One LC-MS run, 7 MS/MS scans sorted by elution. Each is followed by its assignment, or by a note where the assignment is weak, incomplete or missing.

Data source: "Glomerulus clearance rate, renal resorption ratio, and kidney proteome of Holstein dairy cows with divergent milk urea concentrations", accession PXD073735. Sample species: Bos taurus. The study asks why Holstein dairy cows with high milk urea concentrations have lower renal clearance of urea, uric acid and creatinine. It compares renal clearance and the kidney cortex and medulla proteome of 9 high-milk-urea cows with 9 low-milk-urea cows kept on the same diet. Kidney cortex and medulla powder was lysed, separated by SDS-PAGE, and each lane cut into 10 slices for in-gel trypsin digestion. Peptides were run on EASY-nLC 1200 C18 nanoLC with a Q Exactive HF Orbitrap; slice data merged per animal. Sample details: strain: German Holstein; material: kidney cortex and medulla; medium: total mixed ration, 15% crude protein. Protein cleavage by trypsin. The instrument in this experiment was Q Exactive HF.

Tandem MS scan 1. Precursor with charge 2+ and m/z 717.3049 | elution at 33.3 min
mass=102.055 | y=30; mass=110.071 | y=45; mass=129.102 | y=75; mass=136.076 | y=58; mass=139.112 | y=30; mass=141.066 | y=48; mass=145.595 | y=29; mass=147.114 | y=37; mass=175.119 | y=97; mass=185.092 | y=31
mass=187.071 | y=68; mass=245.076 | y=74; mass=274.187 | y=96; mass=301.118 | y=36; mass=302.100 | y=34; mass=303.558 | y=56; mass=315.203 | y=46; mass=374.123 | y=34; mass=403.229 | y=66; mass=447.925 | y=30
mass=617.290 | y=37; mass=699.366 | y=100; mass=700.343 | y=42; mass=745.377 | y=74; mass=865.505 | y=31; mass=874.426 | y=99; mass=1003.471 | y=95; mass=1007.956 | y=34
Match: GEDEEEN(+0.98)NLEVR
Match confidence: 55%
Other candidates: GEDEEENN(+0.98)LEVR, probability 40%
The peaks do not settle the modification site.
Source protein: Dolichyl-diphosphooligosaccharide--protein glycosyltransferase subunit 1 (RPN1, A0AAA9TFB6)
Organism: Bos taurus
Peak annotations, taking the likeliest candidate:
  175.119 y_1
  274.187 y_2
  403.229 y_3
  745.377 y_6
  874.426 y_7
  1003.471 y_8
  187.071 b_2
  302.100 b_3
  245.076 int(ED)
  102.055 immonium E

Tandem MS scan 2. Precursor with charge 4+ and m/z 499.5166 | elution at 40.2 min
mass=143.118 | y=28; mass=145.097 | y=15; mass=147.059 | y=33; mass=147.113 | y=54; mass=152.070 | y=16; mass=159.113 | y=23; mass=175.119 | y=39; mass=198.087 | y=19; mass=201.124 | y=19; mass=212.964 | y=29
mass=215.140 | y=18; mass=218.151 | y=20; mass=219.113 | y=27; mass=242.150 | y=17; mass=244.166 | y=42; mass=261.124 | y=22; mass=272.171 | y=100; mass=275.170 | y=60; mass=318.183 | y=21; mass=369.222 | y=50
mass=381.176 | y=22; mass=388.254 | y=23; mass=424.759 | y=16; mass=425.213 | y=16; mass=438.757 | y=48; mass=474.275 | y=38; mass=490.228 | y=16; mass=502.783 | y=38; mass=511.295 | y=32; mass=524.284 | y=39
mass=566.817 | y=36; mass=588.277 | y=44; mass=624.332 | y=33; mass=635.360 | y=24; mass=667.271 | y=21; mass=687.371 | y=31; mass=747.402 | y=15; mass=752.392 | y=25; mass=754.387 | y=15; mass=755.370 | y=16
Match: REIVHLQAGQC(+71.04)GNQIGAK at M+2
Match confidence: 50%
Other candidates: REIVHIQAGQC(+71.04)GNQIGAK at M+2, probability 50%
Leucine and isoleucine cannot be told apart here.
Peak annotations, taking the likeliest candidate:
  147.113 y_1
  218.151 y_2
  275.170 y_3
  388.254 y_4
  687.371 y_7
  635.360 b_5
  318.183 b_5++
  438.757 b_7++
  474.275 b_8++
  502.783 b_9++
  566.817 b_10++
  201.124 y_2-NH3
  242.150 int(IGA)

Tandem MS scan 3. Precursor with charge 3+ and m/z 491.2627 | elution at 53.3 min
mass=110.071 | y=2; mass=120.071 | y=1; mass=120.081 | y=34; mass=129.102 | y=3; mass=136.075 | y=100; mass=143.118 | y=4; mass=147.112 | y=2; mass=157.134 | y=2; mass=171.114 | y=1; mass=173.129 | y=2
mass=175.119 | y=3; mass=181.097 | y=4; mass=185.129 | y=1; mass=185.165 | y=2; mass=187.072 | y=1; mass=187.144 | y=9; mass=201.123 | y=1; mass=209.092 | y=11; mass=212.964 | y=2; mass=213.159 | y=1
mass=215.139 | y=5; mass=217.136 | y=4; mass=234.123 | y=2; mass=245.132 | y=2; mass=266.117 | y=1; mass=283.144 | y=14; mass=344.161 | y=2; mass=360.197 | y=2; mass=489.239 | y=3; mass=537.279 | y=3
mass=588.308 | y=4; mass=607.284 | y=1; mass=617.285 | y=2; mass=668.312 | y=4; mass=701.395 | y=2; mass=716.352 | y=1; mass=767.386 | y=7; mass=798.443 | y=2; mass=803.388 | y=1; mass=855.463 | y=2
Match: MLVSGQGPLVENAR at M+1
Match confidence: 90%
Matched intensity: 9%
Backbone bonds with an ion: 8 of 13
Residues whose order the peaks leave open: M1-L2, V3-Q6, N12-A13
Peak annotations:
  175.119 y_1
  360.197 y_3
  489.239 y_4
  588.308 y_5
  701.395 y_6
  798.443 y_7
  855.463 y_8
  245.132 b_2
  217.136 a_2

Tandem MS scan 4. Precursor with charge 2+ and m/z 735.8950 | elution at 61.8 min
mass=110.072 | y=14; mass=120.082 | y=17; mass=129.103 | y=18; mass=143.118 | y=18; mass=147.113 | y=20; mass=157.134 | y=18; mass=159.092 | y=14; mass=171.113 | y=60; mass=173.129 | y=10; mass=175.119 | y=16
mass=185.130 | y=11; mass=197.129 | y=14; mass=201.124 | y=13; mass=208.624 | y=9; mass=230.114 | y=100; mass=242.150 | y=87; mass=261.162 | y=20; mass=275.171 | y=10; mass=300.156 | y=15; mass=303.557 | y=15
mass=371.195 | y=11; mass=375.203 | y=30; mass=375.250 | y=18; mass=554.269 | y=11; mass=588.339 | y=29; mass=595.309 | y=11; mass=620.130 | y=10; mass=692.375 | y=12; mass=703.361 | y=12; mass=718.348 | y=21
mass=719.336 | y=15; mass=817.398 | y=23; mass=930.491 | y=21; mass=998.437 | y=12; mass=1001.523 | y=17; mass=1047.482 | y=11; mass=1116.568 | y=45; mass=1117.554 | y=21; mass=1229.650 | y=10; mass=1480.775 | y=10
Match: VAAIDALNDGE(+14.02)LQK
Match confidence: 85%
Other candidates: another sequence or form, probability 15%
Matched intensity: 50%
Backbone bonds with an ion: 10 of 13
Source protein: Heat shock 70kD protein binding protein (ST13, A7E3S8)
Organism: Bos taurus
Residues whose order the peaks leave open: V1-A2, G10-L12
Peak annotations:
  147.113 y_1
  275.171 y_2
  588.339 y_5
  703.361 y_6
  817.398 y_7
  930.491 y_8
  1001.523 y_9
  1116.568 y_10
  1229.650 y_11
  171.113 b_2
  242.150 b_3
  129.103 y_1-H2O
  143.118 a_2
  157.134 int(AI-CO)
  185.130 int(AI)
  300.156 int(AID)
  371.195 int(AAID)

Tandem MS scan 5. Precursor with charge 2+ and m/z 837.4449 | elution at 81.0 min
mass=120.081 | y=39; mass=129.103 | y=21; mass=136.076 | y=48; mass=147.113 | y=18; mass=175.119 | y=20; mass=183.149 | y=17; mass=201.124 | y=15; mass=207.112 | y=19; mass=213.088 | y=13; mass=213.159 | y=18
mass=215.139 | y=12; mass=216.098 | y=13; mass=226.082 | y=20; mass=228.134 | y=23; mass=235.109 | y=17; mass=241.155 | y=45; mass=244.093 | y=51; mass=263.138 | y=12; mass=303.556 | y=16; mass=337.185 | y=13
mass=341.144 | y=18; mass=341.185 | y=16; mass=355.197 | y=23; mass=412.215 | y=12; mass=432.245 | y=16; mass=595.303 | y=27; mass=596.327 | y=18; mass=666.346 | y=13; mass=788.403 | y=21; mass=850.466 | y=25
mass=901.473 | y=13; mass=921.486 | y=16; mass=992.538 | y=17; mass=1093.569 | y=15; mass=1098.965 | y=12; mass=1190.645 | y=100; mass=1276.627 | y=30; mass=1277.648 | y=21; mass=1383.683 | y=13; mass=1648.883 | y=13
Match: (+27.99)-VINEPTAAALAYGLDK
Match confidence: 75%
Other candidates: another sequence or form, probability 25%
Peak annotations:
  147.113 y_1
  432.245 y_4
  595.303 y_5
  666.346 y_6
  850.466 y_8
  992.538 y_10
  1190.645 y_12
  241.155 b_2
  355.197 b_3
  129.103 y_1-H2O
  337.185 b_3-H2O
  213.159 a_2
  207.112 int(AY-CO)
  216.098 int(NE-CO)
  226.082 int(NE-H2O)
  228.134 int(IN)
  235.109 int(AY)
  244.093 int(NE)
  341.144 int(NEP)
  136.076 immonium Y

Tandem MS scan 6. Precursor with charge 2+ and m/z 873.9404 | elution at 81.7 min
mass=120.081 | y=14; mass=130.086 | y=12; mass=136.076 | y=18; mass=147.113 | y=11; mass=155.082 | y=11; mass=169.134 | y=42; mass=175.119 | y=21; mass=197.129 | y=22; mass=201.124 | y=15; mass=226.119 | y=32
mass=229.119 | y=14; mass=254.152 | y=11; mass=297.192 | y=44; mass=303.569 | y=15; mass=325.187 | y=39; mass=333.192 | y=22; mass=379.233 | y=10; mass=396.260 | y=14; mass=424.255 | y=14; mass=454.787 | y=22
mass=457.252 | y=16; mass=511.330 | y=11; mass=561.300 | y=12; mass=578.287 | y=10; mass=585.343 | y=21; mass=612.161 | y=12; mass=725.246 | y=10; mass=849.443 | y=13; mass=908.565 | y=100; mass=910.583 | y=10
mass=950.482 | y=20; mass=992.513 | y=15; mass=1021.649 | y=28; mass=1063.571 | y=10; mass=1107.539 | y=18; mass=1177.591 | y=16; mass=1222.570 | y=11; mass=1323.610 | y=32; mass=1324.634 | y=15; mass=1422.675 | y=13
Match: AGPVVTDN(+0.98)GNFILDWK
Match confidence: 98%
Matched intensity: 40%
Backbone bonds with an ion: 9 of 15
Source protein: Ribose-5-phosphate isomerase (RPIA, Q3T186)
Organism: Bos taurus
Residues whose order the peaks leave open: A1-P3, G9-I12, L13-D14
Peak annotations:
  147.113 y_1
  333.192 y_2
  561.300 y_4
  992.513 y_8
  1107.539 y_9
  1222.570 y_10
  1323.610 y_11
  1422.675 y_12
  226.119 b_3
  325.187 b_4
  424.255 b_5
  130.086 y_1-NH3
  297.192 a_4
  396.260 a_5
  254.152 int(GPV)
  120.081 immonium F

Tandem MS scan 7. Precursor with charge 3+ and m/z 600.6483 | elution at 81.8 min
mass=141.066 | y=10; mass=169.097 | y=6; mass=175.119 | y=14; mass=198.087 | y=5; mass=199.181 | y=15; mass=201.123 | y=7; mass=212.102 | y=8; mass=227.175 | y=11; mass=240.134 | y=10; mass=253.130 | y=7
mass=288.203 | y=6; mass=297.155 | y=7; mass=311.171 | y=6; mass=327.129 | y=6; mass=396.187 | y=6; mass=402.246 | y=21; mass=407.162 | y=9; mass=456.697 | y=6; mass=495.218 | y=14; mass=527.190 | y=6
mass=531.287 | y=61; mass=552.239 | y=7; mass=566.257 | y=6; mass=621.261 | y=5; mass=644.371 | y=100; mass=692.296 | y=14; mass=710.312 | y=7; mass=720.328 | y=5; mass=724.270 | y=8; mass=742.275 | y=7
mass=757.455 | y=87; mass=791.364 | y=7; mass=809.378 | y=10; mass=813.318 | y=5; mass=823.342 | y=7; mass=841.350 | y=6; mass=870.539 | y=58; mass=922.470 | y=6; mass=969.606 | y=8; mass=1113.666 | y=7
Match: AC(+71.04)ADP(+15.99)AAGSVILLENLR
Match confidence: 70%
Other candidates: another sequence or form, probability 30%
Peak annotations:
  175.119 y_1
  288.203 y_2
  402.246 y_3
  531.287 y_4
  644.371 y_5
  757.455 y_6
  870.539 y_7
  969.606 y_8
  1113.666 y_10
  527.190 b_5-H2O
  813.318 b_9-H2O
  199.181 int(IL-CO)
  227.175 int(IL)